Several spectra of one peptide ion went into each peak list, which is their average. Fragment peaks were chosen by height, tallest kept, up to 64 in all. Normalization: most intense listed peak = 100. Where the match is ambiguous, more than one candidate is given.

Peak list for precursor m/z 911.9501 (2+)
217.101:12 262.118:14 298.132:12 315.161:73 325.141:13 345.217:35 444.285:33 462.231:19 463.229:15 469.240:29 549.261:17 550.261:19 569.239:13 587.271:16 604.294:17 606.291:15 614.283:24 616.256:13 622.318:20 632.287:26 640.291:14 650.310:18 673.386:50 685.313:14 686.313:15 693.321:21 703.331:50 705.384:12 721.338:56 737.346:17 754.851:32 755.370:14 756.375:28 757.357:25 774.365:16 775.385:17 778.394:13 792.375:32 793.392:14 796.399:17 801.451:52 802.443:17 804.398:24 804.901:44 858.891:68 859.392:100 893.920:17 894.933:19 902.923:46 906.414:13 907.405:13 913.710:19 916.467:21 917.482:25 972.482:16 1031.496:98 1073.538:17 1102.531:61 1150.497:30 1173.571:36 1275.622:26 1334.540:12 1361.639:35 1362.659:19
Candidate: SQVFSTAADN[Deamidated]QTQVGIR [75%] / SQVFSTAADNQ[Deamidated]TQVGIR [20%]
Too few site-determining ions to place the modification firmly.
Fragment assignments (top candidate):
m/z 298.132: b3-NH3
m/z 315.161: b3
m/z 345.217: y3
m/z 444.285: y4
m/z 462.231: b4
m/z 549.261: b5
m/z 622.318: a6
m/z 632.287: b6-H2O
m/z 650.310: b6
m/z 673.386: y6
m/z 703.331: b7-H2O
m/z 721.338: b7
m/z 754.851: y14++
m/z 774.365: b8-H2O
m/z 792.375: b8
m/z 801.451: y7
m/z 802.443: y7 isotope
m/z 804.398: y15++
m/z 804.901: y15++ isotope
m/z 902.923: p-H2O++
m/z 907.405: b9
m/z 916.467: y8
m/z 1031.496: y9
m/z 1102.531: y10
m/z 1150.497: b11
m/z 1173.571: y11
m/z 1361.639: y13
m/z 1362.659: y13 isotope

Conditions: Species of origin: Zea mays. Fragmentation: CID.